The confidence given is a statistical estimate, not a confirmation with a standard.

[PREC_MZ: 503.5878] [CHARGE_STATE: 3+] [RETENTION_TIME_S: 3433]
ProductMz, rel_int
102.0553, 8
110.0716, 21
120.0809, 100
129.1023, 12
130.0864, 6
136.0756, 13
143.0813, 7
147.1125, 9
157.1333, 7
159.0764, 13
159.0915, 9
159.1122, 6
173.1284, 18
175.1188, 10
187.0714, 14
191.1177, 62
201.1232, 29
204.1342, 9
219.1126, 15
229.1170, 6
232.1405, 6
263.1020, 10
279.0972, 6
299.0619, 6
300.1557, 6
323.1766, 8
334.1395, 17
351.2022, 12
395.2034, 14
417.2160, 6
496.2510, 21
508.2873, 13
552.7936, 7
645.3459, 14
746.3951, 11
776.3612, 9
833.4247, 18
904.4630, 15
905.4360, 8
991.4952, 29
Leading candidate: AFDALSASTHLYGR
Conf.: 99%
Also possible: none
Modified residues: none
Elemental formula: C67H101N19O21
Monoisotopic mass: 1507.7419 Da
Share of listed intensity explained: 81%
Cleavages seen: 12 of 13
Neutral mass: 1507.742 Da
Ions assigned: 175.1188: y1; 232.1405: y2; 395.2034: y3; 508.2873: y4; 645.3459: y5; 323.1766: y5(2+); 746.3951: y6; 833.4247: y7; 417.2160: y7(2+); 904.4630: y8; 991.4952: y9; 496.2510: y9(2+); 552.7936: y10(2+); 219.1126: b2; 334.1395: b3; 191.1177: a2; 159.0764: int(SA); 173.1284: int(LS-CO); 187.0714: int(DA); 201.1232: int(LS); 263.1020: int(FD); 300.1557: int(DAL); 110.0716: imm. H; 120.0809: imm. F; 136.0756: imm. Y

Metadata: Organism(s): Drosophila melanogaster. Proteins were proteolysed with trypsin. Instrument used: Q Exactive. Fragmentation used: HCD.